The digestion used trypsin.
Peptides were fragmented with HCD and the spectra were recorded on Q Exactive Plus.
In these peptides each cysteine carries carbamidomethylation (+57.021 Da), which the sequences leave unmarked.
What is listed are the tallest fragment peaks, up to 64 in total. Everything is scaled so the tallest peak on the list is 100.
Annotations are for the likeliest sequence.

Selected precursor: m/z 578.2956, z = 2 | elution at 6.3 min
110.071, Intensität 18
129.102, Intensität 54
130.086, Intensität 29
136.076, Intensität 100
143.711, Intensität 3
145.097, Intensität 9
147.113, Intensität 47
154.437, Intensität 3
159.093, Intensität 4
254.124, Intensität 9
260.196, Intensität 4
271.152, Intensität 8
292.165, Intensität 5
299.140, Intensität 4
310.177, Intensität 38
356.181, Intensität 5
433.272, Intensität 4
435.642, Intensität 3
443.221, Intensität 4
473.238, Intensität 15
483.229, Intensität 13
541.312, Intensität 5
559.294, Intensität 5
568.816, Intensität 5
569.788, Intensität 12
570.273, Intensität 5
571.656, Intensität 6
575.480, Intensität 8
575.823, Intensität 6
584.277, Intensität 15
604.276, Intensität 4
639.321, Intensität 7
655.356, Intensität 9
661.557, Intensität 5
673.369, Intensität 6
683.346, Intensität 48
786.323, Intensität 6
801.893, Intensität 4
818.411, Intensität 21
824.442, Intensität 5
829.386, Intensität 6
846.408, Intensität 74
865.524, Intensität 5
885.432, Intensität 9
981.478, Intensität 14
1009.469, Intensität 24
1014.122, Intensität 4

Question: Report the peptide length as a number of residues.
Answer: Residue count: 9.

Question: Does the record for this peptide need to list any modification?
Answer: No, there is none to report.

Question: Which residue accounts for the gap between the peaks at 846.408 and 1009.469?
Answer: Subtraction gives 163.061, which matches the residue mass of tyrosine (Y) (163.063).

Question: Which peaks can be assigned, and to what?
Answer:
| m/z | ion |
|---|---|
| 147.113 | y1 |
| 310.177 | y2 |
| 473.238 | y3 |
| 885.432 | y7 |
| 443.221 | y7^2+ |
| 271.152 | b2 |
| 483.229 | b4 |
| 584.277 | b5 |
| 683.346 | b6 |
| 846.408 | b7 |
| 1009.469 | b8 |
| 129.102 | y1-H2O |
| 130.086 | y1-NH3 |
| 292.165 | y2-H2O |
| 254.124 | b2-NH3 |
| 829.386 | b7-NH3 |
| 818.411 | a7 |
| 981.478 | a8 |
| 136.076 | imm(Y) |

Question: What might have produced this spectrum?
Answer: NRPDTVYYK - very high, 99%

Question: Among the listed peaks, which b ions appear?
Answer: b2, b4, b5, b6, b7 and b8.